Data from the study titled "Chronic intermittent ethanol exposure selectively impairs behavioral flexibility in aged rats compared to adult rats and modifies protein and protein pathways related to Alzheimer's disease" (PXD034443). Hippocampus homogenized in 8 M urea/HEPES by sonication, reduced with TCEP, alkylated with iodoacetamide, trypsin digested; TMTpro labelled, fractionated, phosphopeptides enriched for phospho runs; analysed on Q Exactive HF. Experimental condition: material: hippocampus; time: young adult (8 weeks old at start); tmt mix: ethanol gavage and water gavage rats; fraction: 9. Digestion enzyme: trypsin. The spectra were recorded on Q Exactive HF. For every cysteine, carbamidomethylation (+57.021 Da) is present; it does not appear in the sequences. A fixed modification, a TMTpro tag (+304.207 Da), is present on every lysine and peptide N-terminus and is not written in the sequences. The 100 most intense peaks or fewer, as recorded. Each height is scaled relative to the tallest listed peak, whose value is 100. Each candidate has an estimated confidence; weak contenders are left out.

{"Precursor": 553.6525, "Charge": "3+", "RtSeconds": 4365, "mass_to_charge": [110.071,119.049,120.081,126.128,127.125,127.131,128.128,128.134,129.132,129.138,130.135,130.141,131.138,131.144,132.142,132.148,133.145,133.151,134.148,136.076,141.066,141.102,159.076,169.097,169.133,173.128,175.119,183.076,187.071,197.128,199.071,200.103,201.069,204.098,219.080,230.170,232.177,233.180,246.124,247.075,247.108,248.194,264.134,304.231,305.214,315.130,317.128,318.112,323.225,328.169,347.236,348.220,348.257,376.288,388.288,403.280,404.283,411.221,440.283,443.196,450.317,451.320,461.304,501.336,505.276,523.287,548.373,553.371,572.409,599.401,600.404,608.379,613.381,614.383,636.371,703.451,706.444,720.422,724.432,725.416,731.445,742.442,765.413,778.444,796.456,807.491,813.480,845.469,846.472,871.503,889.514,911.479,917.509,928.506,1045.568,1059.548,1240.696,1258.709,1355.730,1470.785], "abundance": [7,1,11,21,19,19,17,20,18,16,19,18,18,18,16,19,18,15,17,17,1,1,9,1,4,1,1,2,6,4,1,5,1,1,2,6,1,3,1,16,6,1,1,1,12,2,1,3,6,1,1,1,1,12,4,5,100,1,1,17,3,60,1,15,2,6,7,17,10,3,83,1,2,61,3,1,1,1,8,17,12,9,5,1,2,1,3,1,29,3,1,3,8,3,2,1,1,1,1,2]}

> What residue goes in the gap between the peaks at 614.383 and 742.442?
It works out to 128.059, which fits glutamine (Q) (residue mass 128.059).

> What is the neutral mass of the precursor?
Take the m/z, subtract 1.00728, multiply what remains by 3, and you get 1657.936 Da.

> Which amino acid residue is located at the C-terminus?
The residue is lysine (K).

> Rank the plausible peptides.
VPVMDAQYK
Confidence in the match: very strong

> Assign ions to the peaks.
404.283 -> b1; 600.404 -> b3; 614.383 -> y2; 451.320 -> y1; 846.472 -> b5; 126.128 -> reporter ion; 128.134 -> reporter ion; 130.135 -> reporter ion; 127.131 -> reporter ion; 127.125 -> reporter ion; 132.148 -> reporter ion; 131.138 -> reporter ion; 129.132 -> reporter ion; 133.145 -> reporter ion; 131.144 -> reporter ion; 130.141 -> reporter ion; 725.416 -> y3-NH3; 134.148 -> reporter ion; 128.128 -> reporter ion; 443.196 -> int. PVMD; 136.076 -> immonium Y; 132.142 -> reporter ion; 129.138 -> reporter ion; 247.075 -> int. MD; 133.151 -> reporter ion; 501.336 -> b2; 305.214 -> cleaved tag; 376.288 -> a1; 731.445 -> b4; 572.409 -> a3; 159.076 -> int. DA-CO; 742.442 -> y3; 724.432 -> y3-H2O; 917.509 -> b6; 187.071 -> int. DA; 200.103 -> int. AQ; 169.133 -> int. PV-CO; 197.128 -> int. PV; 813.480 -> y4; 911.479 -> y5-NH3; 318.112 -> int. MDA; 928.506 -> y5; 1045.568 -> b7; 219.080 -> int. MD-CO; 315.130 -> int. DAQ; 796.456 -> y4-NH3; 703.451 -> a4; 889.514 -> a6; 328.169 -> int. PVM; 1059.548 -> y6

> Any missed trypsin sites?
No, none.

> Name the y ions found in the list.
y1, y2, y3, y4, y5 and y6.

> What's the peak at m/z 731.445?
m/z 731.445 is identified as b4, representing the first 4 residues (VPVM), charge 1+.

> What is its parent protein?
Spectrin repeat containing nuclear envelope protein 1 (Syne1, A0ABK0LEP2), residues 746 to 754 (not unique: other genes encoding it, 2).